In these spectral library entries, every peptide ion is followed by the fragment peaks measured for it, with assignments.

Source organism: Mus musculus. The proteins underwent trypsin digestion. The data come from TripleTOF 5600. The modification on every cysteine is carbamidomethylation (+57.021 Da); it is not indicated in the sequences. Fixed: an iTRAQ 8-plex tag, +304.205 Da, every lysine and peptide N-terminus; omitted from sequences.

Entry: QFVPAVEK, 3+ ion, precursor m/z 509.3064
136.086 15
141.102 27
143.100 16
145.100 11
145.111 12
147.107 14
158.082 13
160.088 100
162.095 21
163.109 10
164.081 20
169.098 39
201.182 50
203.185 20
205.191 12
219.194 32
221.195 11
305.210 39 cleaved tag
317.203 9
388.244 18
405.271 11 a1
406.255 17
418.291 10
419.256 14
433.268 96 b1
451.315 45 y1
519.339 19
538.344 15
552.337 27 a2
580.333 83 b2
580.360 21 y2
590.378 25
679.403 30 b3
679.424 19 y3
750.459 15 y4
754.463 11
758.457 10
847.482 9 b5
847.511 24 y5
847.534 10
Probability: 99%